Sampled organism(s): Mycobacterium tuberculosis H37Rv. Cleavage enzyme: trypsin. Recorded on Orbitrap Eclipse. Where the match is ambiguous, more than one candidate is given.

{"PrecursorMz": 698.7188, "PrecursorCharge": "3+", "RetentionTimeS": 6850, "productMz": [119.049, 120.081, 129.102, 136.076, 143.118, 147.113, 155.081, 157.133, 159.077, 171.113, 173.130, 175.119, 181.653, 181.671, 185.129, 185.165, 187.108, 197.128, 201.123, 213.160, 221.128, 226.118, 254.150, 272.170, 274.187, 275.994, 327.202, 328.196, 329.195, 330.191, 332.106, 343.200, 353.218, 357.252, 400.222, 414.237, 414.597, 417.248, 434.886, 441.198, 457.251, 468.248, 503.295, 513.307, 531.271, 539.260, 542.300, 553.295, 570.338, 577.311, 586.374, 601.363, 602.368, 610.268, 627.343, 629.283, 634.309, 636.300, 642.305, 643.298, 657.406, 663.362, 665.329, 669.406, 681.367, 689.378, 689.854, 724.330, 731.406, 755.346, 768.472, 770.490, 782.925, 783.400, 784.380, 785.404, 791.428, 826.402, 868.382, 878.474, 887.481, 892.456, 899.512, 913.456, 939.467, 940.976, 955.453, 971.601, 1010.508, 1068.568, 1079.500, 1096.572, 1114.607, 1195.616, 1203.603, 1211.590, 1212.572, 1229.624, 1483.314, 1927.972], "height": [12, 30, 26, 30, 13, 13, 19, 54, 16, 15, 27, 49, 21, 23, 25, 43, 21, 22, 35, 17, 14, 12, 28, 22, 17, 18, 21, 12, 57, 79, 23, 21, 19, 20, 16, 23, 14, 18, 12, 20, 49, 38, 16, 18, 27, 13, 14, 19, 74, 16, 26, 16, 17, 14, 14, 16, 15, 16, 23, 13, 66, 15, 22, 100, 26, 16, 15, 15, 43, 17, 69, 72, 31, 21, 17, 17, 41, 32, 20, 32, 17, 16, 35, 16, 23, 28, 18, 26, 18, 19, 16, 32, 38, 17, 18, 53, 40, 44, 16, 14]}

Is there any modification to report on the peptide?
No, none.

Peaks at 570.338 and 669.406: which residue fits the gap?
Here the gap is 99.068, a match for valine (V) with its residue mass of 99.068.

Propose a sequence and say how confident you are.
AAVTGLPGVVDGGTMVVIQGPR, probability 98%

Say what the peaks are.
175.119 (y1), 254.150 (internal-PGV), 272.170 (y2), 329.195 (y3), 343.200 (b4), 353.218 (internal-PGVV), 400.222 (b5), 457.251 (y4), 468.248 (internal-PGVVD), 513.307 (b6), 570.338 (y5), 669.406 (y6), 768.472 (y7), 782.925 (y16-NH3 2+), 791.428 (y16 2+), 899.512 (y8), 1114.607 (y11), 1195.616 (b14), 1229.624 (y12)